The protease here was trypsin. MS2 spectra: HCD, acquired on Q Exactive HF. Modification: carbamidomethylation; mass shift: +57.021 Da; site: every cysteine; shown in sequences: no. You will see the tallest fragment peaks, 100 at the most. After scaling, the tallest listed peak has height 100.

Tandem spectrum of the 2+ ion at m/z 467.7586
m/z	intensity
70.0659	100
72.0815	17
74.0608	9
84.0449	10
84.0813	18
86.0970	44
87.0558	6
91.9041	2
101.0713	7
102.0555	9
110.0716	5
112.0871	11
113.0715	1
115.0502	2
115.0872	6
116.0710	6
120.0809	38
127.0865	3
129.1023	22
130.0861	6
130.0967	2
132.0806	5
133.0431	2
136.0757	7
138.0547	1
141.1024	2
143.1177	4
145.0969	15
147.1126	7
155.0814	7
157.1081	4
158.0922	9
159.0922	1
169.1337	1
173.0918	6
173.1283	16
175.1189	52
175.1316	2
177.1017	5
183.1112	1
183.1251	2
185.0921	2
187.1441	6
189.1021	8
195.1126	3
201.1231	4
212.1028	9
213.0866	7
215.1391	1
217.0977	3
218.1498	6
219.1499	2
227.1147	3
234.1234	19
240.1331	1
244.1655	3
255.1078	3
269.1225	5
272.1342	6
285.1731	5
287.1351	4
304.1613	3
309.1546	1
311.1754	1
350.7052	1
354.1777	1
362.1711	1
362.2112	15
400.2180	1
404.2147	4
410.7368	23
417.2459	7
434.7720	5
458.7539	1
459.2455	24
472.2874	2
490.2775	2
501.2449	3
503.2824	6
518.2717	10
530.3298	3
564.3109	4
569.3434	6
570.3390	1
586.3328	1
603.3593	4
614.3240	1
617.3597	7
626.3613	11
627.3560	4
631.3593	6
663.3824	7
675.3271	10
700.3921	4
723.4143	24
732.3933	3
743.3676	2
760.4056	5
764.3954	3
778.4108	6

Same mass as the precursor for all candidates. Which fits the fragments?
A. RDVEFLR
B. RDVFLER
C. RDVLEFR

B, RDVFLER. Matched b and y ion counts: 6 for A, 10 for B and 6 for C.

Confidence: 0.99
Peak assignments: 175.1189 (y1 +R), 304.1613 (y2 +E), 417.2459 (y3 +L), 564.3109 (y4 +F), 663.3824 (y5 +V), 778.4108 (y6 +D), 272.1342 (b2 +RD), 518.2717 (b4 +VF), 631.3593 (b5 +L), 760.4056 (b6 +E), 157.1081 (y1-H2O), 158.0922 (y1-NH3), 287.1351 (y2-NH3), 400.2180 (y3-NH3), 255.1078 (b2-NH3), 354.1777 (b3-NH3), 501.2449 (b4-NH3), 614.3240 (b5-NH3), 743.3676 (b6-NH3), 490.2775 (a4), 603.3593 (a5), 458.7539 (precursor-H2O++), 459.2455 (precursor-NH3++), 362.1711 (int(DVF)), 72.0815 (imm. V), 84.0449 (imm. E-H2O), 86.0970 (imm. L/I), 102.0555 (imm. E), 112.0871 (imm. R-NH3), 120.0809 (imm. F)